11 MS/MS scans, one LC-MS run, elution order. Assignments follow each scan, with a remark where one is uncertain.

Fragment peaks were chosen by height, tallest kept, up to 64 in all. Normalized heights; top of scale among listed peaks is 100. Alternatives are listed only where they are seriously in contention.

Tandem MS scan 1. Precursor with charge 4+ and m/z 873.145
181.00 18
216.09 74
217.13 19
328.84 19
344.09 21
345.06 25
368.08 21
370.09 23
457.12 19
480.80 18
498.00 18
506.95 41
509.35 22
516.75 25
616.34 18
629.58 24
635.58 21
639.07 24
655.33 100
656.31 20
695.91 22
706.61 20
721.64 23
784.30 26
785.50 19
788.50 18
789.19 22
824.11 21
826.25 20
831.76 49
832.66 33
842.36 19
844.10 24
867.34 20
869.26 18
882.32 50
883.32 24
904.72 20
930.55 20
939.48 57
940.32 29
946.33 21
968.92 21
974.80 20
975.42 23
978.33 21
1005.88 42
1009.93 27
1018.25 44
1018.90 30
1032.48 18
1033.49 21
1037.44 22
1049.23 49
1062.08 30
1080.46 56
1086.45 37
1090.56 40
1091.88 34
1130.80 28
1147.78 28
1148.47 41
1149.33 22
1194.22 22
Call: SQQLQHQQSEN(deam)GSSANTSGQDQDTFEPRPSAK via the M+1 peak (85%)
Interpreted peaks: {"655.33": "y6", "784.30": "y7", "1032.48": "y9", "516.75": "y9^2", "695.91": "y12^2", "788.50": "y14^2", "882.32": "y16^2", "939.48": "y17^2", "975.42": "y18^2", "1018.25": "y19^2", "1062.08": "y20^2", "1090.56": "y21^2", "1148.47": "y22^2", "968.92": "y27^3", "1049.23": "y29^3", "1091.88": "y30^3", "216.09": "b2", "344.09": "b3", "457.12": "b4", "978.33": "b8", "1037.44": "a9", "831.76": "y15^2 or y24-18^3", "656.31": "y6 isotope"}

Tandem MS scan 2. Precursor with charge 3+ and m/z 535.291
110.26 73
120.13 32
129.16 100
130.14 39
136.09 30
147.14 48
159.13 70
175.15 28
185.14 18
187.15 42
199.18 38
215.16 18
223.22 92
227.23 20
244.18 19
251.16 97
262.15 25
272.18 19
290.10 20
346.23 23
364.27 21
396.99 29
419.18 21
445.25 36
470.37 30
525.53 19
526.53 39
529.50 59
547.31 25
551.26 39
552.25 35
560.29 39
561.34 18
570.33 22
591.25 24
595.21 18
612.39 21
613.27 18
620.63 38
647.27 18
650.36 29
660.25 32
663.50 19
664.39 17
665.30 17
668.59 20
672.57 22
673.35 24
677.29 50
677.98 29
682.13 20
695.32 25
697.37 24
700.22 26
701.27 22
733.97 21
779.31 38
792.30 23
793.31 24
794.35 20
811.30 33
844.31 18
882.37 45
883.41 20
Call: HLITSLQNHN(deam)GQLK (99%)
Interpreted peaks: {"147.14": "y1", "445.25": "y4", "560.29": "y5", "697.37": "y6", "811.30": "y7", "470.37": "y8^2", "570.33": "y10^2", "620.63": "y11^2", "677.29": "y12^2", "733.97": "y13^2", "251.16": "b2", "364.27": "b3", "665.30": "b6", "129.16": "y1-18", "346.23": "b3-18", "223.22": "a2 or y4^2", "529.50": "p-18^3", "561.34": "y5 isotope"}

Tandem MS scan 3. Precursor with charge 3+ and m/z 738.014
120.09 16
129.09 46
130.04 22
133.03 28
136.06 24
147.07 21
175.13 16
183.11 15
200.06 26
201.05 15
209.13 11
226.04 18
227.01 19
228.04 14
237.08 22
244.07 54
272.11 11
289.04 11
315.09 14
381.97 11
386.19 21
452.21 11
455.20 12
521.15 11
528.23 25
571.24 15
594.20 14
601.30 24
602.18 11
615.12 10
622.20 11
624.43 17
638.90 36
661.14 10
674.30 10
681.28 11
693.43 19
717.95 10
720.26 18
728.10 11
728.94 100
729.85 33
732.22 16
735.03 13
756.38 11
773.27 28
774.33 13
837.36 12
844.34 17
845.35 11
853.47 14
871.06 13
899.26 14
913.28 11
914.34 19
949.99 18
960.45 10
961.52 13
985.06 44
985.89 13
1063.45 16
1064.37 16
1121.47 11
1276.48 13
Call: DQATNAVHVPN(deam)GYAGDTNPAAK (85%); DQATNAVHVPNGYAGDTN(deam)PAAK (10%)
Interpreted peaks for the first candidate: {"147.07": "y1", "289.04": "y3", "386.19": "y4", "601.30": "y6", "773.27": "y8", "844.34": "y9", "1064.37": "y11", "1276.48": "y13", "638.90": "y13^2", "985.06": "y20^2", "244.07": "b2", "315.09": "b3", "837.36": "b8", "720.26": "b14^2", "914.34": "b18^2", "129.09": "y1-18", "200.06": "y2-18", "272.11": "y3-17", "226.04": "b2-18", "227.01": "b2-17", "732.22": "p-18^3", "136.06": "immonium Y", "602.18": "y6 isotope", "774.33": "y8 isotope", "845.35": "y9 isotope"}

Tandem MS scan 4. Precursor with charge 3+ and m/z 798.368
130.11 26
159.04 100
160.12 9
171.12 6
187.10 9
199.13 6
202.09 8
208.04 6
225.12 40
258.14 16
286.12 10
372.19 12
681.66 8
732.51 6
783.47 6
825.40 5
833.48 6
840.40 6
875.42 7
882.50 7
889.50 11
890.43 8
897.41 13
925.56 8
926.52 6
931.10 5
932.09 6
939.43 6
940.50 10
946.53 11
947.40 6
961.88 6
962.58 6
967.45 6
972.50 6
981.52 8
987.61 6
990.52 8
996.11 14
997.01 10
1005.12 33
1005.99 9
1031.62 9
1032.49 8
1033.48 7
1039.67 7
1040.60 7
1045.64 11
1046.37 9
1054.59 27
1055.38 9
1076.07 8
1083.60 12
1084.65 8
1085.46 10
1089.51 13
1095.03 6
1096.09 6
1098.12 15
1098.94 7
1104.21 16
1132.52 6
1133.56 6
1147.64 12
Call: ESWPGMGSGEAPTPLQPPEEVTP (55%)
Interpreted peaks: {"202.09": "b3^2", "889.50": "b9", "1039.67": "b20^2", "1089.51": "b11 or y10-17", "159.04": "immonium W"}

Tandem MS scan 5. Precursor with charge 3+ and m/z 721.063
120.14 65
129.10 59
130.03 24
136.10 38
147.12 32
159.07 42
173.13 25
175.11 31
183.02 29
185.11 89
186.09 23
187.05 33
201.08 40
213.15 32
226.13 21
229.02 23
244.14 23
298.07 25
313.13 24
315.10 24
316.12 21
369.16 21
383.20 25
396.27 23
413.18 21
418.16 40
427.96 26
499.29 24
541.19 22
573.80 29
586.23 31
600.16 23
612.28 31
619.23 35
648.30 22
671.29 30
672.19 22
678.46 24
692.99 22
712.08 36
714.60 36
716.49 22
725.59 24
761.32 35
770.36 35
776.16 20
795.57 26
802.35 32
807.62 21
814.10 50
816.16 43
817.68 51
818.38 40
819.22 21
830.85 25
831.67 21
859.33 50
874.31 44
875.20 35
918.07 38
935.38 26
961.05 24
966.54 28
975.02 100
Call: LVNSLLAQVVHQPTQN(deam)GSVR (95%)
Interpreted peaks: {"175.11": "y1", "418.16": "y4", "859.33": "y8", "612.28": "y11^2", "761.32": "y14^2", "817.68": "y15^2", "874.31": "y16^2", "918.07": "y17^2", "975.02": "y18^2", "213.15": "b2", "185.11": "a2", "499.29": "a5"}

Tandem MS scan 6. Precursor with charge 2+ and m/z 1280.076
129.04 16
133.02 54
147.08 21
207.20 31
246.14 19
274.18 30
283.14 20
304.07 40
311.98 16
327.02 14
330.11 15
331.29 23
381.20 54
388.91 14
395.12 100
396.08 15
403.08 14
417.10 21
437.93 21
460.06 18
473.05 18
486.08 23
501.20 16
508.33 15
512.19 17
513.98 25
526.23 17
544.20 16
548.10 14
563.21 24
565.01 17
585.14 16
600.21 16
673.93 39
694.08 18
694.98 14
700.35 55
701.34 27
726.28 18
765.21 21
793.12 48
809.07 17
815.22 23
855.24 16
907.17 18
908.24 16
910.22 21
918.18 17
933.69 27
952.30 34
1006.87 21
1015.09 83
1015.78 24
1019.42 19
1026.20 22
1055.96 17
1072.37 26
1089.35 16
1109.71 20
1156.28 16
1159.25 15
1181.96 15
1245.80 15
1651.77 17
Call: SFC(cam)IGEVDPIISC(cam)EHN(deam)GVYFSK (98%)
Interpreted peaks: {"147.08": "y1", "381.20": "y3", "544.20": "y4", "700.35": "y6", "815.22": "y7", "952.30": "y8", "1651.77": "y14", "933.69": "y16^2", "395.12": "b3", "508.33": "b4", "565.01": "b5", "694.08": "b6", "793.12": "b7", "129.04": "y1-18", "526.23": "y4-18", "207.20": "a2", "765.21": "a7", "396.08": "b3 isotope", "701.34": "y6 isotope"}

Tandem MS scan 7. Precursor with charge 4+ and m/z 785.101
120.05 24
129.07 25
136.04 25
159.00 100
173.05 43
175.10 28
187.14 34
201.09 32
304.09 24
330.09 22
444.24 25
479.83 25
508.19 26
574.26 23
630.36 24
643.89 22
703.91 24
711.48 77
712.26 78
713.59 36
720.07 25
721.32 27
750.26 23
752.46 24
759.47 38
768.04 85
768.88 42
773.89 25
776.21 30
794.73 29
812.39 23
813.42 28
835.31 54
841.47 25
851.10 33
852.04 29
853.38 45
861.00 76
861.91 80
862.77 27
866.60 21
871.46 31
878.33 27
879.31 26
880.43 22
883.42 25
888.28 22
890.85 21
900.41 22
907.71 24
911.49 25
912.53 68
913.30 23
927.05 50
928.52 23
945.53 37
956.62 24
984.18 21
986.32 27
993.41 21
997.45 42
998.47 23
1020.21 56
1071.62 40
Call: DGMVTMHDVLDAMWLYEN(deam)HKDESMLR (90%)
Interpreted peaks: {"175.10": "y1", "750.26": "y6", "630.36": "y10^2", "927.05": "y14^2", "1020.21": "y16^2", "912.53": "y22^3", "945.53": "y23^3", "173.05": "b2", "304.09": "b3", "444.24": "b8^2", "986.32": "b9", "835.31": "y20^3 or b21^3", "878.33": "y7 or b22^3", "136.04": "immonium Y", "159.00": "immonium W"}

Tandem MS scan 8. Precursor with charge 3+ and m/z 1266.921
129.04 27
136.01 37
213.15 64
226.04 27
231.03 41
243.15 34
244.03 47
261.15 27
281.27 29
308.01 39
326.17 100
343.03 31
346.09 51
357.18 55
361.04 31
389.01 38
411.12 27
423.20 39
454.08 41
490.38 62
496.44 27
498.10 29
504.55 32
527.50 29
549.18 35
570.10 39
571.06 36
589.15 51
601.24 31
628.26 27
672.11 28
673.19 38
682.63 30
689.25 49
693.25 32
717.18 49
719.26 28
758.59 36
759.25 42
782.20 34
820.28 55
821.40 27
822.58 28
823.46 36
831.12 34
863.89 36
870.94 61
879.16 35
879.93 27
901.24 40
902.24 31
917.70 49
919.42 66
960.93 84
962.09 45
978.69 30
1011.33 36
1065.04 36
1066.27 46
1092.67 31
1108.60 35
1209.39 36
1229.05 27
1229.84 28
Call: ETIQDFNTMFNNC(cam)YVYNKPGEDVVVMAQTLEK via the M+1 peak (70%); ETIQDFNTMFNNC(cam)YVYN(deam)KPGEDVVVMAQTLEK (5%)
Interpreted peaks for the first candidate: {"389.01": "y3", "490.38": "y4", "689.25": "y6", "820.28": "y7", "411.12": "y7^2", "919.42": "y8", "822.58": "y15^2", "960.93": "y17^2", "1229.05": "y21^2", "231.03": "b2", "129.04": "y1-18", "136.01": "immonium Y", "821.40": "y7 isotope"}

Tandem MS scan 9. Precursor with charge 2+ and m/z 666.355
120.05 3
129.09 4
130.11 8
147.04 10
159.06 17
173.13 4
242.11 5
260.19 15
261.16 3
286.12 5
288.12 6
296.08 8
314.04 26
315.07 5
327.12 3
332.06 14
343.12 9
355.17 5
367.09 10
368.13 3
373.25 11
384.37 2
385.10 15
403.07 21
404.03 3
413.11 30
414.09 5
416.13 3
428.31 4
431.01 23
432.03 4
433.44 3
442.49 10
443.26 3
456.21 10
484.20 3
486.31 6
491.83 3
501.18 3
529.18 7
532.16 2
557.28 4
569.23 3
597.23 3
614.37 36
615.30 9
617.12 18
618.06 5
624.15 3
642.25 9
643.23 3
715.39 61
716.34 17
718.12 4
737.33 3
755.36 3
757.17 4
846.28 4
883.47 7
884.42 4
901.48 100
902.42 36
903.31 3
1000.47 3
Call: C(pyrocam)STVWTGALILK (65%)
Interpreted peaks: {"147.04": "y1", "260.19": "y2", "373.25": "y3", "486.31": "y4", "557.28": "y5", "614.37": "y6", "715.39": "y7", "901.48": "y8", "1000.47": "y9", "332.06": "b3", "431.01": "b4", "617.12": "b5", "718.12": "b6", "846.28": "b8", "129.09": "y1-18", "130.11": "y1-17", "242.11": "y2-18", "355.17": "y3-18", "597.23": "y6-17", "883.47": "y8-18", "314.04": "b3-18", "413.11": "b4-18", "757.17": "b7-18", "403.07": "a4", "159.06": "immonium W", "432.03": "b4 isotope", "615.30": "y6 isotope", "618.06": "b5 isotope", "716.34": "y7 isotope", "902.42": "y8 isotope"}

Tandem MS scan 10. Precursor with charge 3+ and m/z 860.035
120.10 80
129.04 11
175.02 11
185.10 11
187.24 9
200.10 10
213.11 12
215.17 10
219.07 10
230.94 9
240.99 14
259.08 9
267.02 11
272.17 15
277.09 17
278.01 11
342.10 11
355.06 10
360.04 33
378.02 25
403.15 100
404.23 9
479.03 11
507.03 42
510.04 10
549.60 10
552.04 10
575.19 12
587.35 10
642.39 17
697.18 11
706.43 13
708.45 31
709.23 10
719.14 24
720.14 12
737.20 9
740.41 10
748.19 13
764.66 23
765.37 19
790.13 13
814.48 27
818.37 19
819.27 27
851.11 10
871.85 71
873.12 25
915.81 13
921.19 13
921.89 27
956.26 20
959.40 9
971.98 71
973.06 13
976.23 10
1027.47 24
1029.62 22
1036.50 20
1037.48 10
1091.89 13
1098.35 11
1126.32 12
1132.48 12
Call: C(pyrocam)SFEETVDVLMDAAAHAETDPMR (75%)
Interpreted peaks: {"175.02": "y1", "403.15": "y3", "748.19": "y6", "819.27": "y7", "956.26": "y8", "1027.47": "y9", "1098.35": "y10", "708.45": "y13^2", "814.48": "y15^2", "871.85": "y16^2", "921.89": "y17^2", "971.98": "y18^2", "1036.50": "y19^2", "230.94": "b2", "378.02": "b3", "507.03": "b4", "737.20": "b6", "915.81": "b17^2", "360.04": "b3-18", "719.14": "b6-18", "120.10": "immonium F", "404.23": "y3 isotope", "720.14": "b6-18 isotope"}

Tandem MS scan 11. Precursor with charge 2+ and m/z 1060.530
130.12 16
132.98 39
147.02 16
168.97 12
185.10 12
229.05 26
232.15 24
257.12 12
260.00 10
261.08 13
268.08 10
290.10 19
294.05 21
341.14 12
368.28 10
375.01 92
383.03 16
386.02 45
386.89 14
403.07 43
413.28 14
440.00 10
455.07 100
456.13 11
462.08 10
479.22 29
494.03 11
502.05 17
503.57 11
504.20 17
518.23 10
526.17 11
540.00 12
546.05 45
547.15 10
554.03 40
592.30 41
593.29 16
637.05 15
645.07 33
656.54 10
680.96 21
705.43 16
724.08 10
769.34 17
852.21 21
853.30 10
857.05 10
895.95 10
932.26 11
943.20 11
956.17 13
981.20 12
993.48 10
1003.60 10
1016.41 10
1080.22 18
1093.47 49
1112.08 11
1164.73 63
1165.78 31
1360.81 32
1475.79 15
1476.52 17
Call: C(pyrocam)IEC(cam)VDPVALQFIINAFK (75%)
Interpreted peaks: {"147.02": "y1", "294.05": "y2", "479.22": "y4", "592.30": "y5", "705.43": "y6", "852.21": "y7", "1093.47": "y9", "1164.73": "y10", "1360.81": "y12", "680.96": "y12^2", "1475.79": "y13", "257.12": "b2", "386.02": "b3", "546.05": "b4", "645.07": "b5", "857.05": "b7", "956.17": "b8", "462.08": "y4-17", "229.05": "a2", "386.89": "b3 isotope", "547.15": "b4 isotope", "593.29": "y5 isotope", "853.30": "y7 isotope", "1165.78": "y10 isotope"}

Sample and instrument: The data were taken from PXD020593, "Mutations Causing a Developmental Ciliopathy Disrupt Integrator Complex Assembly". The study covers Drosophila melanogaster and Homo sapiens. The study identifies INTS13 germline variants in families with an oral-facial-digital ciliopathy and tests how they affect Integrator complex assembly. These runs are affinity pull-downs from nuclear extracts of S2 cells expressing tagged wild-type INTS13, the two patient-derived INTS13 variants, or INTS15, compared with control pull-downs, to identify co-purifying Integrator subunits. The protein sample was treated with trypsin for digestion. The experiment used Orbitrap Fusion as its mass spectrometer. Expect fragment mass errors of up to 0.5 m/z.